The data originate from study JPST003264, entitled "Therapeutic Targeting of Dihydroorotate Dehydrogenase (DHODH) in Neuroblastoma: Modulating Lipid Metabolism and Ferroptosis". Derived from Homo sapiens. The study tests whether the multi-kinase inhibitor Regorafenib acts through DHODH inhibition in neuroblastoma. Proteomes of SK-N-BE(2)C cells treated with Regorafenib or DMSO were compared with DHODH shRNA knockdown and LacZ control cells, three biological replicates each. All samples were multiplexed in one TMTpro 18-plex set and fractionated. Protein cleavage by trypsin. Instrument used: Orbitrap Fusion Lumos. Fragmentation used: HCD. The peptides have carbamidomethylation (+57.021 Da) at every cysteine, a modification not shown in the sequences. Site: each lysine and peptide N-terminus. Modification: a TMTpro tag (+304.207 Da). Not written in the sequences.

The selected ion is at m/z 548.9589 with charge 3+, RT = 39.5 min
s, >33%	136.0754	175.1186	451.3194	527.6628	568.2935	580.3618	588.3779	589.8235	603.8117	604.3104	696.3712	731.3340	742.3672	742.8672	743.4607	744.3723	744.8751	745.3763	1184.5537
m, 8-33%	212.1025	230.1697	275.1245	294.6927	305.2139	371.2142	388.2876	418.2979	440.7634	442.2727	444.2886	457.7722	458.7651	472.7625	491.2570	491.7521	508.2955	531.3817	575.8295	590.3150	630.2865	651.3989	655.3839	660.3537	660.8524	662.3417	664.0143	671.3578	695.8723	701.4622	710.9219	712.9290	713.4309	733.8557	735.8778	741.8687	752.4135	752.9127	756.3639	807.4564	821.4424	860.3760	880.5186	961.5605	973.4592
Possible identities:
  RPNLETYYER (0.99)
Molecular formula: C67[13C]7H114N18[15N]2O22; Precursor error: -2.6 ppm; Bonds covered: 8 of 9; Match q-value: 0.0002
Peak labels:
175.1186: y1
630.2865: y4
731.3340: y5
860.3760: y6
973.4592: y7
1184.5537: y9
457.7722: b5^2
508.2955: b6^2
589.8235: b7^2
671.3578: b8^2
735.8778: b9^2
655.3839: b3-NH3
136.0754: immonium Y
305.2139: whole tag